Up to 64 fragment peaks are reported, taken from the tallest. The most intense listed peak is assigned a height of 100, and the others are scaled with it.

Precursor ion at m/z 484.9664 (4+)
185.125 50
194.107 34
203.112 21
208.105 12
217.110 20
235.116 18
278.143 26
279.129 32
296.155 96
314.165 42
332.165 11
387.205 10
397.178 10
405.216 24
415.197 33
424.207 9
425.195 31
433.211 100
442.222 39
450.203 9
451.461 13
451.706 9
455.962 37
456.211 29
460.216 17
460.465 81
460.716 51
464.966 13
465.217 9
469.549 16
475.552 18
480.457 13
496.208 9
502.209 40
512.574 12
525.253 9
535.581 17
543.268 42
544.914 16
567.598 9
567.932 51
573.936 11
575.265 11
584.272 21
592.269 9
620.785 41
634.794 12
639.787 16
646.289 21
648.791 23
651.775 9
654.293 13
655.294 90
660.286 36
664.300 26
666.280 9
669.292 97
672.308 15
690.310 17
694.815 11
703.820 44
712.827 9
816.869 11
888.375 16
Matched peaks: 433.21 is b3; 296.16 is b2; 460.47 is prec-H3PO4++++; 460.72 is prec-H3PO4++++ isotope; 185.13 is y1; 703.82 is y11-H3PO4++; 543.27 is y4; 314.17 is y2; 620.79 is y9++; 502.21 is y11+++; 442.22 is y3; 415.20 is b3-H2O; 279.13 is b2-NH3; 425.20 is y3-NH3; 278.14 is b2-H2O; 405.22 is a3; 648.79 is b10-H3PO4++; 584.27 is b9-H3PO4++; 217.11 is b3++; 235.12 is internal HP; 888.38 is y7; 672.31 is y5; 654.29 is y5-H2O; 480.46 is prec-H2O++++; 208.11 is b3-H2O++; 525.25 is y4-H2O; 424.21 is y3-H2O
Candidates: {"ER[Label:13C(6)15N(4)]HPS[Phospho]WR[Label:13C(6)15N(4)]SEETQER[Label:13C(6)15N(4)]": "fairly high, 90%", "ER[Label:13C(6)15N(4)]HPSWR[Label:13C(6)15N(4)]S[Phospho]EETQER[Label:13C(6)15N(4)]": "very low, 5%"}
PTMs: a heavy SILAC label on R2, phosphorylation on S5, a heavy SILAC label on R7 and a heavy SILAC label on R14; Molecular formula: C57[13C]18H116N15[15N]12O30P; Cleavages seen: 9 of 13; Protein match: Eukaryotic translation initiation factor 4B (EIF4B, P23588); Location: 402-415; Organism: Homo sapiens; Neutral mass: 1935.836 Da; Residues whose order the peaks leave open: E1-R2, P4-S5, W6-R7, S8-E9

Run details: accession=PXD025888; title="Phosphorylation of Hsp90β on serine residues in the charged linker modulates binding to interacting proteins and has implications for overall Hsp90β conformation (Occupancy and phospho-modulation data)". The sample was sourced from Homo sapiens. Instrument used: Orbitrap Fusion.